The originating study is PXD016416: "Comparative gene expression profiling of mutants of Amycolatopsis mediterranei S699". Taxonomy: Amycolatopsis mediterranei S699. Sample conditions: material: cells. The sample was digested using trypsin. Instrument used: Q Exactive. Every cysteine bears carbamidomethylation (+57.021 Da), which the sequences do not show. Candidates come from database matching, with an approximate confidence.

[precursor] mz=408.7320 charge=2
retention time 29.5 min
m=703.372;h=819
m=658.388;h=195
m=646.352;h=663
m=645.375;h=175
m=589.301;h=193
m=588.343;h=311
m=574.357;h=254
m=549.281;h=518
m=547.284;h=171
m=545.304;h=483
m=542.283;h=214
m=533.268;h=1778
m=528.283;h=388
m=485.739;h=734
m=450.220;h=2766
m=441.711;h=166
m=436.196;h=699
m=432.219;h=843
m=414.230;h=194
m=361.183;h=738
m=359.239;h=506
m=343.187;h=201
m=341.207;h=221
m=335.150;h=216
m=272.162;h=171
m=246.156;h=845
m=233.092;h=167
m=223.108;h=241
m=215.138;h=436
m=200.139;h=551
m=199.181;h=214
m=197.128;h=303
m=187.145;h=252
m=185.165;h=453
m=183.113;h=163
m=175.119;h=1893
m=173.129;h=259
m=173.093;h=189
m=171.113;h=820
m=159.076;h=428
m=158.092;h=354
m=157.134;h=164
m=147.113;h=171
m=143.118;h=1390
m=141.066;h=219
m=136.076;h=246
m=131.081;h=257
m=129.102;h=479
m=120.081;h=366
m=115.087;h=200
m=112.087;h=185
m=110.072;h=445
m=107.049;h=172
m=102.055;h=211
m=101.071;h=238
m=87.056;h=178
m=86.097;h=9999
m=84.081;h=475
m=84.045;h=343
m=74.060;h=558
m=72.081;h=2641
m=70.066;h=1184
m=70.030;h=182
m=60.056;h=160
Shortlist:
* LGLTAADR: confident
Modifications: none | Elemental formula: C34H61N11O12 | Explained intensity: 52% | Bonds covered: 6 of 7 | Organism: Amycolatopsis mediterranei | Order not fixed by the main ion series: A6-D7
Marked peaks:
74.06	imm T
86.10	imm L/I
112.09	imm R-NH3
143.12	a2
158.09	y1-NH3
171.11	b2
173.09	internal TA
175.12	y1
187.15	internal LT-CO
197.13	internal LT-H2O
215.14	internal LT
272.16	internal GLT
343.19	y7-H2O++
361.18	y3
432.22	y4
533.27	y5
646.35	y6
703.37	y7